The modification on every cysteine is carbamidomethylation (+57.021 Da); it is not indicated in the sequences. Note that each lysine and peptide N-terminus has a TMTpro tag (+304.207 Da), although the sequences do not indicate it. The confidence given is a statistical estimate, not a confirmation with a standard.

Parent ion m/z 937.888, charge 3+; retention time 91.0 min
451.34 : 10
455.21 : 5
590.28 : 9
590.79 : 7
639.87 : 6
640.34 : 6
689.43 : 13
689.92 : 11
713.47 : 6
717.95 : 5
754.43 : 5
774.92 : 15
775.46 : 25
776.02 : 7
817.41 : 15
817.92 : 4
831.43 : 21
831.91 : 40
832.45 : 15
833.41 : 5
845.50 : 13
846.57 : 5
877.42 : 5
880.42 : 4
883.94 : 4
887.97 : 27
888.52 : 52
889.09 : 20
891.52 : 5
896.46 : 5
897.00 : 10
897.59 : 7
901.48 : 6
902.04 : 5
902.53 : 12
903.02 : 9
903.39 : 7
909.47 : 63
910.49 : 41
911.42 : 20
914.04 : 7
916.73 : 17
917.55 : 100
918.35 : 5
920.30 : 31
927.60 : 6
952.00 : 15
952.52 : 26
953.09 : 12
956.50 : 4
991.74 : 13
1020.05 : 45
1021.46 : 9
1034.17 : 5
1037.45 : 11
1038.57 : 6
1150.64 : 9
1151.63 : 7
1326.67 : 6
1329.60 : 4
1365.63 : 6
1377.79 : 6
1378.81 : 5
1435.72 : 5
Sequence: VKDIDVVGNLLQPVM(+15.99)DK - 99%
Modifications: oxidation on M15
Theoretical neutral mass: 2810.6397 Da
Explained intensity: 40%
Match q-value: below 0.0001
Measured neutral mass: 2810.642 Da
Explained peaks: 451.34 [y1 +K]; 713.47 [y3 +M(+15.99)D]; 909.47 [y5 +PV]; 455.21 [y5++]; 1037.45 [y6 +Q]; 1150.64 [y7 +L]; 817.41 [y12++]; 590.28 [b5++]; 639.87 [b6++ +V]; 775.46 [b9++ +VGN]; 831.91 [b10++ +L]; 888.52 [b11++ +L]; 952.52 [b12++ +Q]; 891.52 [y5-H2O]; 991.74 [b13-H2O++]; 689.43 [y9++ or b7++]; 910.49 [y5 isotope]; 1038.57 [y6 isotope]; 1151.63 [y7 isotope]

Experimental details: Sample origin: Streptomyces formicae. Sample conditions: material: whole-cell biomass; medium: SFM agar; time: 5 days growth. Enzymatic digestion was performed using trypsin. Spectra were acquired by CID fragmentation; the instrument was Orbitrap Eclipse. Fragments were measured at unit resolution, so match them within 0.5 m/z.